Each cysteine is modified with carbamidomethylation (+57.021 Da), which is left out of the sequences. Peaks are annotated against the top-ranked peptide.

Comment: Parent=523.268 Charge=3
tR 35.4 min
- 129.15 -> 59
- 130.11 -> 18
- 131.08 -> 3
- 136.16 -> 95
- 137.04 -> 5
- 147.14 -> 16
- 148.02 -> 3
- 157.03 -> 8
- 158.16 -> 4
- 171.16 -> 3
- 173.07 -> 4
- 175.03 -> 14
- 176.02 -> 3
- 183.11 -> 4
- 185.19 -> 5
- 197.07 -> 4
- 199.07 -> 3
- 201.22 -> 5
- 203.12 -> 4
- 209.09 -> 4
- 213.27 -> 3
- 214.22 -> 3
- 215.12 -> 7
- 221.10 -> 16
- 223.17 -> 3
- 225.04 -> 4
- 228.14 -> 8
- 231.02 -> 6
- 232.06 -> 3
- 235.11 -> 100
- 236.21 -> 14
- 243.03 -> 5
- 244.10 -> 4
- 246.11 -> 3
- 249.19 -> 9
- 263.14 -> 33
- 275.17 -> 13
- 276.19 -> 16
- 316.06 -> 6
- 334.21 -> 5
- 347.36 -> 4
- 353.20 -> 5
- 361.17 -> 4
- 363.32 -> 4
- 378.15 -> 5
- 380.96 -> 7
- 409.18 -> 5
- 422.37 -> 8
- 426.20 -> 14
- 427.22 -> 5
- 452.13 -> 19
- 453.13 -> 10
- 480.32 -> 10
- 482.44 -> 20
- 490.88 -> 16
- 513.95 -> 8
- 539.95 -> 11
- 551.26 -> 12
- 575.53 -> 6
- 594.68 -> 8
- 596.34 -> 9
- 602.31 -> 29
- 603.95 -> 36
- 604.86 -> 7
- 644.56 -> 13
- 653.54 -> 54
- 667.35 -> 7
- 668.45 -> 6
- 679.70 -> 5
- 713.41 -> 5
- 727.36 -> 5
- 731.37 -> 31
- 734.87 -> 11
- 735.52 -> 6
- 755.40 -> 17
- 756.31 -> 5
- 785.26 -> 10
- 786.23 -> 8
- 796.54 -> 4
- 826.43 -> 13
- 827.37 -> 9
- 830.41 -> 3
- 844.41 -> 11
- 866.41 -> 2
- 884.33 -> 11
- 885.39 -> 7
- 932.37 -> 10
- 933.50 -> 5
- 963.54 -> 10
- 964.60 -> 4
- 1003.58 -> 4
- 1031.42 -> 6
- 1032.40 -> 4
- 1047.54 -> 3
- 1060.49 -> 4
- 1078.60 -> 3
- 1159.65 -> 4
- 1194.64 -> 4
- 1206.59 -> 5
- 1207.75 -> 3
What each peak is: a2 (235.11); immonium Y (136.16); y1-H2O (129.15); y12²⁺ (653.54); y11²⁺ (603.95); b2 (263.14); y8²⁺ (482.44); y6 (755.40); y4²⁺ or y7³⁺ (276.19); y1 (147.14); y2 (275.17); y12-H2O²⁺ (644.56); y7 (826.43); y4 (551.26); y13²⁺ (734.87); y9²⁺ (539.95); y8 (963.54); y3 (422.37); a3 (334.21); y6 iso1 (756.31); y11 (1206.59); y8 iso1 (964.60); y9 (1078.60); y11 iso1 (1207.75)
Top candidate: VYVGADHAGFEFKK, 0.99
Modifications: none
Formula: C74H106N18O20
Share of listed intensity explained: 51%
Bonds covered: 11 of 13
From protein: Ribose-5-phosphate isomerase B (MSMEI_4566, I7FQK1)
Residues: 3-16
Protein's organism: Mycolicibacterium smegmatis
Order taken from the database: G4-A5, G9-F10

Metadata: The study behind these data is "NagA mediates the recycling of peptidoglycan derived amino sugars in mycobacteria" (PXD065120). Source organism: Mycolicibacterium smegmatis. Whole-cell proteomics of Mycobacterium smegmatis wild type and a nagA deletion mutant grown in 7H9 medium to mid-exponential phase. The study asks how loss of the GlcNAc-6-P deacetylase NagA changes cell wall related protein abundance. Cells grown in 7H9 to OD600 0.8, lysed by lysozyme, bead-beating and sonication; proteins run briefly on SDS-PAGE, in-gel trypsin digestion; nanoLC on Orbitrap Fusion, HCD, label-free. Sample details: material: whole cells; medium: Middlebrook 7H9; time: mid-exponential phase (OD600 0.8); genotype: nagA deletion mutant. enzyme=trypsin. The instrument in this experiment was Orbitrap Fusion. MS2 resolution: low (0.5 m/z tolerance).